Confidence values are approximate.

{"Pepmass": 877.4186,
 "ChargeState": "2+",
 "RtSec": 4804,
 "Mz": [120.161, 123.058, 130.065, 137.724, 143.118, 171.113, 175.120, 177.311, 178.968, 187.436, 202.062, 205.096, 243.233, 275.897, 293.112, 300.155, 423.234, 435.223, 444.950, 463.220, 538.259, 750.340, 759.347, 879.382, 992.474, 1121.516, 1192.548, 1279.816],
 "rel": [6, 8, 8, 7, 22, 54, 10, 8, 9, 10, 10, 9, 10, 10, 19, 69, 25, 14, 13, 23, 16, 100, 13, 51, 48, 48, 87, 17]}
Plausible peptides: {"GLEYVAEIEPDDFTR": 0.99}
Calculated mass: 1752.8206 Da | Precursor mass error: +1.1 ppm | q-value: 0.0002 | Protein match: ATPase (THSYN_12800, A0A2K8U859) | Organism: Candidatus Thiodictyon | Measured neutral mass: 1752.823 Da
Fragment annotation:
- a2, 143.118
- b2, 171.113
- y1, 175.120
- EY internal, 293.112
- b3, 300.155
- y3, 423.234
- a4, 435.223
- b4, 463.220
- y4, 538.259
- y6, 750.340
- y7, 879.382
- y8, 992.474
- y9, 1121.516
- y10, 1192.548

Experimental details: In terms of species, the sample is from Candidatus Thiodictyon syntrophicum str. Cad16. The protein sample was treated with trypsin for digestion. Which instrument and fragmentation? Q Exactive and HCD.